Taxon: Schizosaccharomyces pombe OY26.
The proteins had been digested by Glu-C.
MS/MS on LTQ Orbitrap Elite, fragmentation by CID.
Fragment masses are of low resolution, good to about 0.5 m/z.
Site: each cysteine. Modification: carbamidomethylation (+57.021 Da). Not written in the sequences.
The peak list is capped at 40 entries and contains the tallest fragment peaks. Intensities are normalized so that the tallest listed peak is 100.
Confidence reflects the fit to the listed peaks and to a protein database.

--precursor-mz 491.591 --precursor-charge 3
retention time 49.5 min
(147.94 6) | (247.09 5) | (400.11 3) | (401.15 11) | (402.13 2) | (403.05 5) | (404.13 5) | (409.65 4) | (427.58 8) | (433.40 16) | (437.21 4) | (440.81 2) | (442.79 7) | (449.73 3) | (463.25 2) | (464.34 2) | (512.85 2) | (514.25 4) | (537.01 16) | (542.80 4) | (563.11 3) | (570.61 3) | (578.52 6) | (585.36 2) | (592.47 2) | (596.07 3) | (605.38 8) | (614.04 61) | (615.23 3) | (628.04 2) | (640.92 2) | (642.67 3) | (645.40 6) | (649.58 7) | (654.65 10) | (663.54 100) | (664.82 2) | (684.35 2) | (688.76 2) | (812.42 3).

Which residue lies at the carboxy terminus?
E = glutamate.

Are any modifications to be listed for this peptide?
No reportable modification.

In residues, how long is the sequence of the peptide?
Its length is 14 residues.

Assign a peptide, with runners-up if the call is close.
PSTDLKKQADAAVE [99%]

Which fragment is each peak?
147.94 = y1, 247.09 = y2, 537.01 = y10 2+, 401.15 = b4, 514.25 = b5, 449.73 = b8 2+, 542.80 = b10 2+, 578.52 = b11 2+, 614.04 = b12 2+, 663.54 = b13 2+, 654.65 = b13-H2O 2+, 402.13 = b4 13C

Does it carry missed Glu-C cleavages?
No missed cleavages.

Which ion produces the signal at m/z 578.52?
m/z 578.52 represents b11 2+, namely the first 11 residues (PSTDLKKQADA), charge 2+.

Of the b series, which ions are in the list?
b4, b5, b8, b10, b11, b12 and b13.

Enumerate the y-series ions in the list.
y1, y2 and y10.